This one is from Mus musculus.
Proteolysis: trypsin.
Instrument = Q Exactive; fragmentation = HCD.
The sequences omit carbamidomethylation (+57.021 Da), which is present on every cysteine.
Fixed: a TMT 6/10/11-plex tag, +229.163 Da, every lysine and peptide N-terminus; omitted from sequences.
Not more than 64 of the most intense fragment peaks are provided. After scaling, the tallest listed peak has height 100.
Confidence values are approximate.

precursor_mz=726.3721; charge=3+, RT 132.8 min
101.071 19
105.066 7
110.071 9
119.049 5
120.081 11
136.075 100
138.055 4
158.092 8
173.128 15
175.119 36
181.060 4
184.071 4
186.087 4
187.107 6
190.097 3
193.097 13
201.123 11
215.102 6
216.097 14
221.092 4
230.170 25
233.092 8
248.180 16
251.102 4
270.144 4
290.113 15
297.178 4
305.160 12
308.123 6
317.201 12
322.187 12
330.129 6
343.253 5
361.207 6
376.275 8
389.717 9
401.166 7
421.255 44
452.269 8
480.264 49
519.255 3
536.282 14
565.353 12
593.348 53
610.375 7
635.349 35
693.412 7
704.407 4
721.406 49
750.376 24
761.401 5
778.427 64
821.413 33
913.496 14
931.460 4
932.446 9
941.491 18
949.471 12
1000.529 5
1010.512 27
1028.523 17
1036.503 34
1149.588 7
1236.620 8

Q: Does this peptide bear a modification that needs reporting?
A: The answer is no.

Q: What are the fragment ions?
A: 101.071 is imm(Q) | 120.081 is imm(F) | 136.075 is imm(Y) | 158.092 is y1-17 | 173.128 is internal-SL-28 | 175.119 is y1 | 186.087 is internal-QG | 187.107 is internal-DV-28 | 193.097 is internal-GY-28 | 201.123 is internal-SL | 215.102 is internal-DV | 216.097 is internal-SQ | 221.092 is internal-GY | 230.170 is whole tag | 233.092 is internal-YS-18 | 251.102 is internal-YS | 290.113 is internal-GYS-18 | 305.160 is y2-17 | 308.123 is internal-GYS | 317.201 is b1 | 322.187 is y2 | 330.129 is internal-DVD | 401.166 is internal-ADVD | 421.255 is y3 | 452.269 is a2 | 480.264 is b2 | 519.255 is y4-17 | 536.282 is y4 | 565.353 is a3 | 593.348 is b3 | 635.349 is y5 | 693.412 is a4 | 721.406 is b4 | 750.376 is y6 | 761.401 is b5-17 | 778.427 is b5 | 821.413 is y7 | 913.496 is a6 | 931.460 is y8-18 | 932.446 is y8-17 | 941.491 is b6 | 949.471 is y8 | 1000.529 is a7 | 1010.512 is b7-18 | 1028.523 is b7 | 1036.503 is y9 | 1149.588 is y10 | 1236.620 is y11

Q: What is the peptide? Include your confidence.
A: SYIQGYSLSQADVDVFR
P(correct): 99%
Next best: none found

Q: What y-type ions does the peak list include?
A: y1, y2, y3, y4, y5, y6, y7, y8, y9, y10 and y11.